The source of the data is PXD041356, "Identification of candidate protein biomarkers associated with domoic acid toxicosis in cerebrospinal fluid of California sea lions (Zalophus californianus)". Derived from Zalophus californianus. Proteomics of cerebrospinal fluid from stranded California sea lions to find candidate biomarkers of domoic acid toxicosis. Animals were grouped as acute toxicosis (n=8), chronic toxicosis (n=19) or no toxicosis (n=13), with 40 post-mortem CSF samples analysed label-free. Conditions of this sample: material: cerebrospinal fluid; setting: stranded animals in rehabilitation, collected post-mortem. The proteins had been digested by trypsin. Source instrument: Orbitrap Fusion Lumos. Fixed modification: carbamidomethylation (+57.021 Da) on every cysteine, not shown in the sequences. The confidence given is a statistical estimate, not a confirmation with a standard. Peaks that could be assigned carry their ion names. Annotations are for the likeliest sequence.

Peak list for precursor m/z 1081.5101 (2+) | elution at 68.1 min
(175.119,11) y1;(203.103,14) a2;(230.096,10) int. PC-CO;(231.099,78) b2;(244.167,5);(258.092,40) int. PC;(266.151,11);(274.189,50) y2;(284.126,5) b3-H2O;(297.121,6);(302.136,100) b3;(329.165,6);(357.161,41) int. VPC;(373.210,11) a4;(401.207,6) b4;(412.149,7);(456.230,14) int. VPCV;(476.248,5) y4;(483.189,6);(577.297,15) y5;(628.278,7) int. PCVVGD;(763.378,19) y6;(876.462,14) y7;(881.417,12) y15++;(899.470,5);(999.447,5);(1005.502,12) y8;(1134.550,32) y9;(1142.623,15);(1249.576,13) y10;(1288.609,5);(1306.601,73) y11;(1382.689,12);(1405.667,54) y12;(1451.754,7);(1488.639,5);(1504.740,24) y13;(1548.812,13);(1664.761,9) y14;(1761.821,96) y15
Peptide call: TEAVPCVVGDEELWTSDVR
Chance of being right: 99%
Mass error: +2.7 ppm | Matched intensity: 88% | Cleavages seen: 16 of 18 | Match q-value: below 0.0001 | Protein match: Multifunctional fusion protein (ALDH4A1, A0A6J2AYF2)